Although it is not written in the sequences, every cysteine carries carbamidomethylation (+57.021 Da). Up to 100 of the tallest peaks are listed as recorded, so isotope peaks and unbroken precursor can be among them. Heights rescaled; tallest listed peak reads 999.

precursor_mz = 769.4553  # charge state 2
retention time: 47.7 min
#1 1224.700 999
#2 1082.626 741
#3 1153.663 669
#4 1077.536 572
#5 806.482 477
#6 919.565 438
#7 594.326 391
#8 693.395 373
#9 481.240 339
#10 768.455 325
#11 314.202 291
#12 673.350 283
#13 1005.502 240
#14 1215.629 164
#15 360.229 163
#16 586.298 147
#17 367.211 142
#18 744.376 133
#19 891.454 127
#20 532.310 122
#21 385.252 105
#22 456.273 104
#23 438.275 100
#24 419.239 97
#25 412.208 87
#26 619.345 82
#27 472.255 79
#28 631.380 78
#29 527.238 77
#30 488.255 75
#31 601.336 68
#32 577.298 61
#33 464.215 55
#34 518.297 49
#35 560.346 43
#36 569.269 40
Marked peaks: b5-H2O at 438.28; y4-NH3 at 464.22; y4 at 481.24; y5-NH3 at 577.30; y5 at 594.33; b6-H2O at 601.34; b6 at 619.35; y6 at 693.40; y7 at 806.48; y8 at 919.57; y9 at 1082.63; y10 at 1153.66; y11 at 1224.70
Likeliest peptide: SLIAAYLLVLNGYK - firm
PTMs: none | Chemical formula: C74H120N16O19 | Monoisotopic mass: 1536.8916 Da | Error: +2.9 ppm | Matched intensity: 58% | Backbone bonds with an ion: 8 of 13 | Taxon: Arabidopsis thaliana | Measured neutral mass: 1536.896 Da | Order taken from the database: S1-I3, N11-K14

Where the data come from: Source species: Arabidopsis thaliana. Conditions of this sample: strain: Col-0; time: 2.5 weeks growth; medium: soil, 16 hour photoperiod. Digestion of the proteins employed trypsin. Acquisition instrument: Q Exactive.